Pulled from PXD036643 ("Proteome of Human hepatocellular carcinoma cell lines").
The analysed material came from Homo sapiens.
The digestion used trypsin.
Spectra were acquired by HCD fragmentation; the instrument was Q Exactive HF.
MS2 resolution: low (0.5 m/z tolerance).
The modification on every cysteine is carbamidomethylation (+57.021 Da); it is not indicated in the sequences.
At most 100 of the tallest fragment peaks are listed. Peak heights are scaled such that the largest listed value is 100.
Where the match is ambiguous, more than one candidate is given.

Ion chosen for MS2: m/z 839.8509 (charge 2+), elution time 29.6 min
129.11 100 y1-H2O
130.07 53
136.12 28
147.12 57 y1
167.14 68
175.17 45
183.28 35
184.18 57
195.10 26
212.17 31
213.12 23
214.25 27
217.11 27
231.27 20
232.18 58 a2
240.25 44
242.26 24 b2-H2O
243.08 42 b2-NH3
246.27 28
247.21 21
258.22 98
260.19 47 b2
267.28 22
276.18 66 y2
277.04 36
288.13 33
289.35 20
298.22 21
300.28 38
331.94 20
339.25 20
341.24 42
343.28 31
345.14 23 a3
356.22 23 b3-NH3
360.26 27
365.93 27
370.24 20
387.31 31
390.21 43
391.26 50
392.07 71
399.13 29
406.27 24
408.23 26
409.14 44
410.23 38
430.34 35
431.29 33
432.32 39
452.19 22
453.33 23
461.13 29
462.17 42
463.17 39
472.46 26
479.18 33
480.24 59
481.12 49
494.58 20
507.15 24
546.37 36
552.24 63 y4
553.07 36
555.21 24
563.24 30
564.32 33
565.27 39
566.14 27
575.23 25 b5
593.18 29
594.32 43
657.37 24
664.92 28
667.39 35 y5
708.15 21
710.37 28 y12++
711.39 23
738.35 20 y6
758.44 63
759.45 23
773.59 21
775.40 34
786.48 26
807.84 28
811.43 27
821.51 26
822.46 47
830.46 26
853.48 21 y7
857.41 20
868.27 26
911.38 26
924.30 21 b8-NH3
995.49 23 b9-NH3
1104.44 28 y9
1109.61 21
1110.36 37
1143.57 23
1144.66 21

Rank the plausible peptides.
  QMISDHNDADFEEK, 0.99